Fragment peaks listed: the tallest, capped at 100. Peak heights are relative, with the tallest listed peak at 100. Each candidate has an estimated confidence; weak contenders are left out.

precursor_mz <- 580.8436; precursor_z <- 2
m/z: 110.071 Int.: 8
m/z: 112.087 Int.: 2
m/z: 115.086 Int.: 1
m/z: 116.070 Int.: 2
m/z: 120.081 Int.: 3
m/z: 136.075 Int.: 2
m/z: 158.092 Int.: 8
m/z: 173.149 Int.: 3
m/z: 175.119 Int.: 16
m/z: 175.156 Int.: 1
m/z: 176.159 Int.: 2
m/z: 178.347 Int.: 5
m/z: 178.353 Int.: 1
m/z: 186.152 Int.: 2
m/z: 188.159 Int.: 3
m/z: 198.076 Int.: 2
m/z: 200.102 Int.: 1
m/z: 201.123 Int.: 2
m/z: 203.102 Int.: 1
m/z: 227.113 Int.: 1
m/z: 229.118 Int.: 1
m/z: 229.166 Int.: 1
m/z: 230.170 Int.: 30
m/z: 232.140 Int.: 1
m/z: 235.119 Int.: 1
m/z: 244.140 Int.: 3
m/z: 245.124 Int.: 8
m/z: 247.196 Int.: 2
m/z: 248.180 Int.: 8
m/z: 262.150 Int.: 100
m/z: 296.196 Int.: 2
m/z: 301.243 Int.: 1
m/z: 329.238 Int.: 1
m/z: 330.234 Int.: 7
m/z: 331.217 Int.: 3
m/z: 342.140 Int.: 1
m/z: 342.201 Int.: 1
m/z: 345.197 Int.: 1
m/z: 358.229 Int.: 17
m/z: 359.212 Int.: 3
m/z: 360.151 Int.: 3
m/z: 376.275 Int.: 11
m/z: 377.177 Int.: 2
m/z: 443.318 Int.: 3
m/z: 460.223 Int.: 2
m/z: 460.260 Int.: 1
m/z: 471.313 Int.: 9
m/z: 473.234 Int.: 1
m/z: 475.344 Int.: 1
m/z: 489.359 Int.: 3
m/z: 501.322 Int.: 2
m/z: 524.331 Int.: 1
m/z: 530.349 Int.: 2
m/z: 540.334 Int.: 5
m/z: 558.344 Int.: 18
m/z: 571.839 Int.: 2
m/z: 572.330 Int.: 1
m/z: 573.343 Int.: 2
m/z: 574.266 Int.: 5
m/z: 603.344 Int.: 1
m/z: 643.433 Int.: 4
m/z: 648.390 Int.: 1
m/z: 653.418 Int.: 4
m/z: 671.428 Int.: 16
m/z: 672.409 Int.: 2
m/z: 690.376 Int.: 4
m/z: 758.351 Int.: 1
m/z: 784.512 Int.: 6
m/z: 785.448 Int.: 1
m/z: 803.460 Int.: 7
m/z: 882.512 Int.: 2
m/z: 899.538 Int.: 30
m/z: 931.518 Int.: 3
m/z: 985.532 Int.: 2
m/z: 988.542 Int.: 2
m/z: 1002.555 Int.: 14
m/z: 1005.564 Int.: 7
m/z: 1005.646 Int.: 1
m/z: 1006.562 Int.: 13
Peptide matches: {"[TMT6plex]-QLSLLDSR": "99%"}
Calculated monoisotopic mass: 1159.6764 Da
Mass error: -3.2 ppm
Bond coverage: 7 of 7
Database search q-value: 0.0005
Stretches of unproven order: none
Peak labels: 112.087 -> immonium R-NH3, 158.092 -> y1-NH3, 175.119 -> y1, 201.123 -> LS internal, 229.118 -> LD internal, 230.170 -> intact tag, 244.140 -> y2-H2O, 245.124 -> y2-NH3, 262.150 -> y2, 330.234 -> a1, 342.201 -> LLD internal, 358.229 -> b1, 360.151 -> y3-NH3, 377.177 -> y3, 443.318 -> a2, 471.313 -> b2, 473.234 -> y4-NH3, 530.349 -> a3, 540.334 -> b3-H2O, 558.344 -> b3, 571.839 -> prec-H2O++, 572.330 -> prec-NH3++, 603.344 -> y5, 643.433 -> a4, 653.418 -> b4-H2O, 671.428 -> b4, 690.376 -> y6, 784.512 -> b5, 785.448 -> y7-H2O, 803.460 -> y7, 882.512 -> b6-NH3, 899.538 -> b6

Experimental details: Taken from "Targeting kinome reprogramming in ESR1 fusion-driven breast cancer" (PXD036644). Species listed for the study: Homo sapiens and Mus musculus. The sample: material: patient-derived xenograft tumor; clinical group: ER-positive breast cancer; fraction: 04. The sample was digested using trypsin. MS2 spectra: HCD, acquired on LTQ Orbitrap.